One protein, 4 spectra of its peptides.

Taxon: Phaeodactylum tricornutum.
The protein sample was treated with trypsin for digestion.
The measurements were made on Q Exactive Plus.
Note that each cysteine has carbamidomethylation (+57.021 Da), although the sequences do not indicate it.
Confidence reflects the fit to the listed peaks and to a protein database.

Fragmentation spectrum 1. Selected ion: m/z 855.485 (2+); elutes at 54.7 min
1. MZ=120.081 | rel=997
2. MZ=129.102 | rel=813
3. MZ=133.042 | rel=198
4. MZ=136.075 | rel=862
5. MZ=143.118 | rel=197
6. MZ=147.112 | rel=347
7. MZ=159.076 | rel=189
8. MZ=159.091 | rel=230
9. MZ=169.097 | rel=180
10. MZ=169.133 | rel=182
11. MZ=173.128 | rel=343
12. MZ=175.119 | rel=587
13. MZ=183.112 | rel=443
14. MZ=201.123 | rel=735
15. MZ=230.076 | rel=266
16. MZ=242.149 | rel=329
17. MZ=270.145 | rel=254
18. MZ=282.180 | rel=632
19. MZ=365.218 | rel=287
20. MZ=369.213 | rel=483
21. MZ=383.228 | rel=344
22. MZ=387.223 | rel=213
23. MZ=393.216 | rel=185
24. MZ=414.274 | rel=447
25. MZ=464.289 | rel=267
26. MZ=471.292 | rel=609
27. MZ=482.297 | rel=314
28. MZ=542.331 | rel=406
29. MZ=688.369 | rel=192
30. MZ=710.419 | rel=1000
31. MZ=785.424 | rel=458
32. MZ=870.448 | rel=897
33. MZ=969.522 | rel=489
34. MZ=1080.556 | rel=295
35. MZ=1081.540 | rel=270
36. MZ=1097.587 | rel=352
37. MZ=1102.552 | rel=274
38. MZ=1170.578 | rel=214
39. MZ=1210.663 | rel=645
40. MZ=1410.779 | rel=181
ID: VTVSILQVCPAAGPAVK - 0.99
Peak annotations:
* 147.112 = y1
* 414.274 = y4
* 471.292 = y5
* 542.331 = y6
* 710.419 = y8
* 870.448 = y9
* 969.522 = y10
* 1210.663 = y12
* 1410.779 = y14
* 201.123 = b2
* 387.223 = b4
* 1097.587 = b10
* 129.102 = y1-H2O
* 183.112 = b2-H2O
* 282.180 = b3-H2O
* 369.213 = b4-H2O
* 482.297 = b5-H2O
* 173.128 = a2
* 169.097 = internal PA
* 242.149 = internal LQ
* 133.042 = imm C(cam)

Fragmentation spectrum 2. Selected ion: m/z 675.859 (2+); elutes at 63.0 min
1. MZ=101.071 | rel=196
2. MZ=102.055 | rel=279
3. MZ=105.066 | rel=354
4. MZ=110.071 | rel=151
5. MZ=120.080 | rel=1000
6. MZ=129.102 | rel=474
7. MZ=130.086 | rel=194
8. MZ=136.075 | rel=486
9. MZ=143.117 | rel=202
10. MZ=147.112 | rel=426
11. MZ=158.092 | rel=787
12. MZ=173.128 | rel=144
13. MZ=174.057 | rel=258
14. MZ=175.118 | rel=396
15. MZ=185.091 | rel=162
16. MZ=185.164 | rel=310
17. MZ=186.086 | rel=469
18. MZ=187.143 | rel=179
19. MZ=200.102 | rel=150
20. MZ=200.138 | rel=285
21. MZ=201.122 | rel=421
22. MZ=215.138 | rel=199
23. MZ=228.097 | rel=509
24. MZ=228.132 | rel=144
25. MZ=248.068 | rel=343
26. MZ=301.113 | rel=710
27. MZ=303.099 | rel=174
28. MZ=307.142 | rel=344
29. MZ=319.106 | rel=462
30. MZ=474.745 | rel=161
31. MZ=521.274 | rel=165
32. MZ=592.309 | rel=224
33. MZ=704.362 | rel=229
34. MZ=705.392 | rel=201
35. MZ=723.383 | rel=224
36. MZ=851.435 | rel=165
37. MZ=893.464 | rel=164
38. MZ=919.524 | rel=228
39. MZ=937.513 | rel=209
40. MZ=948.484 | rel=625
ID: SCALTLLATLCK - 0.99
Peak annotations:
* 147.112 = y1
* 307.142 = y2
* 521.274 = y4
* 592.309 = y5
* 705.392 = y6
* 919.524 = y8
* 248.068 = b2
* 319.106 = b3
* 129.102 = y1-H2O
* 130.086 = y1-NH3

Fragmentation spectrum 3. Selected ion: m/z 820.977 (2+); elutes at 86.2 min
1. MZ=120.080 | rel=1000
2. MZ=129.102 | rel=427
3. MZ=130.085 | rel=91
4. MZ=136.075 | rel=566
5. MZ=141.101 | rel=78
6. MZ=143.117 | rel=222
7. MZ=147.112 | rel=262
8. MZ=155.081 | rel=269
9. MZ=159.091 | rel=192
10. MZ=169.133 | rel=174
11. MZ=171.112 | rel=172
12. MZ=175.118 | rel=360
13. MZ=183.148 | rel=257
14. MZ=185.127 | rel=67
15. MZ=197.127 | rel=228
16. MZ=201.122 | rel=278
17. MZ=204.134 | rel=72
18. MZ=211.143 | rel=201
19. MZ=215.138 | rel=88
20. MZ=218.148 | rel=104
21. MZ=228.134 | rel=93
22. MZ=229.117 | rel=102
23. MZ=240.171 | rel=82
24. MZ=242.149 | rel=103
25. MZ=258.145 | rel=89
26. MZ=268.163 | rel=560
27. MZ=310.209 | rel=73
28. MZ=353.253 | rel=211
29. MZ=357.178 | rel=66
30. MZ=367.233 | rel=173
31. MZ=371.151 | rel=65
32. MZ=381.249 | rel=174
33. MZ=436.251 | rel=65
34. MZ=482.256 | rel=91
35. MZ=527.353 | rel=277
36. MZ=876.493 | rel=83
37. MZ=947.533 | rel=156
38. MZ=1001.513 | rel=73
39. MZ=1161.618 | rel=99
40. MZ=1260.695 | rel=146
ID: LPGIVDVAAFMPVLAK - 0.99
Peak annotations:
* 147.112 = y1
* 218.148 = y2
* 527.353 = y5
* 876.493 = y8
* 947.533 = y9
* 1161.618 = y11
* 1260.695 = y12
* 211.143 = b2
* 268.163 = b3
* 381.249 = b4
* 129.102 = y1-H2O
* 130.085 = y1-NH3
* 201.122 = y2-NH3
* 183.148 = a2
* 240.171 = a3
* 353.253 = a4
* 143.117 = internal GI-CO
* 155.081 = internal PG
* 169.133 = internal PV-CO
* 171.112 = internal GI
* 185.127 = internal LA
* 197.127 = internal PV
* 242.149 = internal VAA
* 310.209 = internal PVL
* 367.233 = internal PGIV
* 482.256 = internal PGIVD
* 120.080 = imm F

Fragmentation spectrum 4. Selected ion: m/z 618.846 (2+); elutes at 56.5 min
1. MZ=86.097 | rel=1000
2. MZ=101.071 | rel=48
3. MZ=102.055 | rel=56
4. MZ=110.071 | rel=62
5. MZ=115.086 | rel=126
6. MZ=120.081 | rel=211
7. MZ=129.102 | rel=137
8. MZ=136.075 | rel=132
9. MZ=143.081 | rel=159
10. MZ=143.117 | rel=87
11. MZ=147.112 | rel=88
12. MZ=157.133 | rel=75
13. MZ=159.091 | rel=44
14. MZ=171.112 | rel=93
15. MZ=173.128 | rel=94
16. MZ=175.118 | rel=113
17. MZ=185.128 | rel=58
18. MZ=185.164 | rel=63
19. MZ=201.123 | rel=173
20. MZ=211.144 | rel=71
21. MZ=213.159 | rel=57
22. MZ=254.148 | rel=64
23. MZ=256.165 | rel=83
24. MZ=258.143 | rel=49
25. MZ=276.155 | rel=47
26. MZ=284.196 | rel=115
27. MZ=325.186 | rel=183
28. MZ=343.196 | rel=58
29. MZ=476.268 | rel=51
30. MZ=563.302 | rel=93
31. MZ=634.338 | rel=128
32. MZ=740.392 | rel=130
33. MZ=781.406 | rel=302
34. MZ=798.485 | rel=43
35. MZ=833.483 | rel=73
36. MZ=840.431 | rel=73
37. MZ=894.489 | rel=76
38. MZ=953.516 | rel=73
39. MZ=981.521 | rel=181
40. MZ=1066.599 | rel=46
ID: AALSIFASSLEK - 0.99
Peak annotations:
* 147.112 = y1
* 276.155 = y2
* 476.268 = y4
* 563.302 = y5
* 634.338 = y6
* 781.406 = y7
* 894.489 = y8
* 981.521 = y9
* 143.081 = b2
* 256.165 = b3
* 343.196 = b4
* 129.102 = y1-H2O
* 258.143 = y2-H2O
* 325.186 = b4-H2O
* 115.086 = a2
* 157.133 = internal AL-CO
* 173.128 = internal LS-CO
* 185.128 = internal AL
* 201.123 = internal LS
* 86.097 = imm L/I
* 102.055 = imm E
* 120.081 = imm F

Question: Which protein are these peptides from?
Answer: TATA-binding protein interacting (TIP20) domain-containing protein (PTTT1_LOCUS8438, A0A8J9X1Z0).

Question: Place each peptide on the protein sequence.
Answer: SCALTLLATLCK (623-634), VTVSILQVCPAAGPAVK (911-927), AALSIFASSLEK (1306-1317), LPGIVDVAAFMPVLAK (1318-1333).

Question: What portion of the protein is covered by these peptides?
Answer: Coverage = 57/1443 residues = 4%.